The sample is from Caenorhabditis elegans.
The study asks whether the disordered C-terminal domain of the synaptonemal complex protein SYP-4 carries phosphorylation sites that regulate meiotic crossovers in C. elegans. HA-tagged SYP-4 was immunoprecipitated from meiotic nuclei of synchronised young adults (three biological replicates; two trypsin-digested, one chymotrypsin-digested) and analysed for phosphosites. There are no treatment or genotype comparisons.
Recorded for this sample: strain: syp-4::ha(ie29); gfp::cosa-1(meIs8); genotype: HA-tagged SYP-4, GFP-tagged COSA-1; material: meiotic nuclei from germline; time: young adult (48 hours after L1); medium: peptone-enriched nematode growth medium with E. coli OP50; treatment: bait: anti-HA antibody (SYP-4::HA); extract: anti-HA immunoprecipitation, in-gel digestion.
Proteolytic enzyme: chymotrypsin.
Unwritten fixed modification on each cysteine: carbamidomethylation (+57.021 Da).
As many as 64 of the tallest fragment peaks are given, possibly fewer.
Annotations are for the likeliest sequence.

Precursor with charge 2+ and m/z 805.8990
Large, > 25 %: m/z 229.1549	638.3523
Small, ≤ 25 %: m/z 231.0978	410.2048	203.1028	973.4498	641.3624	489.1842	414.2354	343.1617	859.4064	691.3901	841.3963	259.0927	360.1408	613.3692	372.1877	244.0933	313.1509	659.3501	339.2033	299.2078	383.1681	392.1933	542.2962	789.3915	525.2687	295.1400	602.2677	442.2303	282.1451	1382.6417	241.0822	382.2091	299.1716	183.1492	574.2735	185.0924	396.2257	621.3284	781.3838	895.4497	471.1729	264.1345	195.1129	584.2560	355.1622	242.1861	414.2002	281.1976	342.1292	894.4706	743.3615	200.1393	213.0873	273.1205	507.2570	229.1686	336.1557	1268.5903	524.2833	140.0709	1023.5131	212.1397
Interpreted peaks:
  185.0924 int. PS
  195.1129 int. PP
  203.1028 a2
  213.0873 b2-18
  229.1549 y2
  231.0978 b2
  241.0822 int. EE-18
  242.1861 int. LK
  244.0933 int. EN
  259.0927 int. EE
  264.1345 int. PPS-18
  282.1451 int. PPS
  295.1400 int. PSQ-18
  313.1509 int. PSQ
  339.2033 y3-18
  342.1292 b3-18
  360.1408 b3
  372.1877 int. KEN
  410.2048 int. PPSQ
  471.1729 b4-18
  489.1842 b4
  507.2570 int. PPSQP
  574.2735 a5
  584.2560 b5-18
  602.2677 b5
  621.3284 y6-17
  638.3523 y6
  841.3963 b7-18
  859.4064 b7
  973.4498 b8
  1382.6417 b12
Peptide call: TEEELKENPPSQPL (prob. 99%)
PTMs: none | Elemental formula: C69H111N17O27 | Monoisotopic mass: 1609.7835 Da | Share of listed intensity explained: 68% | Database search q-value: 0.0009 | From protein: Probable histone chaperone asf-1 (unc-85, Q19326) | Location: 119-132 | Observed mass: 1609.783 Da